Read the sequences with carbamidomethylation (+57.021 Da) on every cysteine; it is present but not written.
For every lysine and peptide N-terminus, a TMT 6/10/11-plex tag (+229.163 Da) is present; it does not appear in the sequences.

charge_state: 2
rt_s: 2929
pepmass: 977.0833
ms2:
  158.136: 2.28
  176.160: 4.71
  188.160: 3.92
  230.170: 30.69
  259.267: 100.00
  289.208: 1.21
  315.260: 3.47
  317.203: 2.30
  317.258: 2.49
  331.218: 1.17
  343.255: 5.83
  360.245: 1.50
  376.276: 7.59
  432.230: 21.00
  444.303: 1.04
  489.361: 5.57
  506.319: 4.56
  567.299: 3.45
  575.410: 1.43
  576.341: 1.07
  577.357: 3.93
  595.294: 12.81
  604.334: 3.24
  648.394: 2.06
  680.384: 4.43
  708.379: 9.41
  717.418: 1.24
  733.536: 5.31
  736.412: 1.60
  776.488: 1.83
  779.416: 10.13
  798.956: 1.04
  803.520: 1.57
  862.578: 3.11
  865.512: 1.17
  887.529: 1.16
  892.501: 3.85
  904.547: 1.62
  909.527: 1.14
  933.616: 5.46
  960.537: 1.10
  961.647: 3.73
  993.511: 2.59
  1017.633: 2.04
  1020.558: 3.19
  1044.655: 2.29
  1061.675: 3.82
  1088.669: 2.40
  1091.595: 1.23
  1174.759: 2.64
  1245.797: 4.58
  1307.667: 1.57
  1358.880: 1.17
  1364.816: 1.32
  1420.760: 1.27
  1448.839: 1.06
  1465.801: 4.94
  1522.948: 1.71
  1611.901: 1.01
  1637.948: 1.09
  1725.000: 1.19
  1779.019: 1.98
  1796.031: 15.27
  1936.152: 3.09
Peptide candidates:
1. SDYIALQAEKK (secure)
Modifications: only the fixed ones
Intensity explained: 40%
Observed mass: 1952.152 Da
Ions assigned:
376.276	y1
733.536	y2
862.578	y3
933.616	y4
1061.675	y5
1174.759	y6
1245.797	y7
1358.880	y8
317.203	b1
432.230	b2
595.294	b3
708.379	b4
779.416	b5
892.501	b6
1020.558	b7
1091.595	b8
1044.655	y5-NH3
289.208	a1
567.299	a3
680.384	a4
230.170	tag ion

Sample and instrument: The biological material was derived from Bacillus subtilis PY79. Sample conditions: strain: PY79; material: mature spores; extract: high pH reversed-phase peptide fraction; fraction: 4. Proteolytic enzyme: trypsin. Acquisition instrument: Orbitrap Fusion.